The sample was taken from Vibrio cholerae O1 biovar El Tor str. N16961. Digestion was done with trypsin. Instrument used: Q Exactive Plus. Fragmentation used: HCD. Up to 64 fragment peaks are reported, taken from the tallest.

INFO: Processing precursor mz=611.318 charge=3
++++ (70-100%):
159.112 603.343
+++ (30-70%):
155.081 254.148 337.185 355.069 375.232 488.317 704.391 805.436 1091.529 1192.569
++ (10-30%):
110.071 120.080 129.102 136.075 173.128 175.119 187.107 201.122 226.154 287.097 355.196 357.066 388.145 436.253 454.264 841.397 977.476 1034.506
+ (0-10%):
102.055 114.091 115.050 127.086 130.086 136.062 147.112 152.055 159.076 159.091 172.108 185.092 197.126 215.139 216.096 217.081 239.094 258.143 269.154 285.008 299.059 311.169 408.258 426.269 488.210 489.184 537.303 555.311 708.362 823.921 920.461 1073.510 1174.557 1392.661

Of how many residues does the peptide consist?
Number of residues: 19.

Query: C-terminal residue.
R = arginine.

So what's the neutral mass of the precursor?
First m/z − 1.00728, then × 3: 1830.932 Da.

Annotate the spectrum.
175.12 [y1], 375.23 [y3], 488.32 [y4], 603.34 [y5], 704.39 [y6], 805.44 [y7], 920.46 [y8], 977.48 [y9], 1034.51 [y10], 1091.53 [y11], 1192.57 [y12], 187.11 [b2], 1073.51 [y11-H2O], 1174.56 [y12-H2O], 159.11 [a2], 115.05 [int(GG)], 127.09 [int(PG-CO)], 155.08 [int(PG)], 159.08 [int(TG)], 173.13 [int(VT-CO)], 197.13 [int(VP)], 201.12 [int(VT)], 216.10 [int(TGG)], 217.08 [int(DT)], 254.15 [int(VPG)], 258.14 [int(GVT)], 287.10 [int(GGGD)], 355.20 [int(PGVT)], 454.26 [int(PGVTV)], 555.31 [int(PGVTVT)]

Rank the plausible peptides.
#1 SVPGVTVTGGGDTTDISIR	0.99

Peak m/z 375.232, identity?
m/z 375.232: y3, the last 3 residues (SIR), charge 1+.

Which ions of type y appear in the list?
y1, y3, y4, y5, y6, y7, y8, y9, y10, y11 and y12.

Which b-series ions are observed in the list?
b2.